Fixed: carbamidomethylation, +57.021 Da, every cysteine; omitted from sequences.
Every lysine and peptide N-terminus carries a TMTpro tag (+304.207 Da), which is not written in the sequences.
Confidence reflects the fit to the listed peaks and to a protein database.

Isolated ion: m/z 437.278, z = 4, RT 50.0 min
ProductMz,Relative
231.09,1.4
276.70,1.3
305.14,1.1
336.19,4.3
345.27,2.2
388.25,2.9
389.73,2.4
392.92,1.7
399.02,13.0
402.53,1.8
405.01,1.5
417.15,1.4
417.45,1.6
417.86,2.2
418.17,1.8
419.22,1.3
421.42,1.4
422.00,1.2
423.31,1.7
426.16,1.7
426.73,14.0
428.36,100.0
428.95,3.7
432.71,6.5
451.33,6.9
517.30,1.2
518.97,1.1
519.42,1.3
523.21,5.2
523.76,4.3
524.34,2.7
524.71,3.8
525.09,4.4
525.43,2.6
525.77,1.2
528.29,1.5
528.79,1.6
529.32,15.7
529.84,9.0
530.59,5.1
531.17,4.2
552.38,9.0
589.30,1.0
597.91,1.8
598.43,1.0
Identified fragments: 451.33 is y1 +K | 552.38 is y2 +T | 529.32 is b7 2+ | 399.02 is b8 3+ +H
Matches:
1) RVIVVADHTK	90%
Elemental formula: C66[13C]14H138N18[15N]4O20; Bonds covered: 3 of 9; Taxon: Streptomyces formicae; Order taken from the database: R1-D7

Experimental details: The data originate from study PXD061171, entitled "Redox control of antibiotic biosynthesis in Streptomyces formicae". The sample comes from Streptomyces formicae. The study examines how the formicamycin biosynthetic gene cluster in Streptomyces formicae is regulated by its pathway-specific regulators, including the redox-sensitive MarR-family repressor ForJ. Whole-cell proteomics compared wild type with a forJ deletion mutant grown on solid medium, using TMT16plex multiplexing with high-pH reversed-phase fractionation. Sample conditions: material: whole-cell biomass; medium: SFM agar; time: 5 days growth. Digestion was done with trypsin. The instrument in this experiment was Orbitrap Eclipse; ions were fragmented by CID. Fragments were measured at unit resolution, so match them within 0.5 m/z.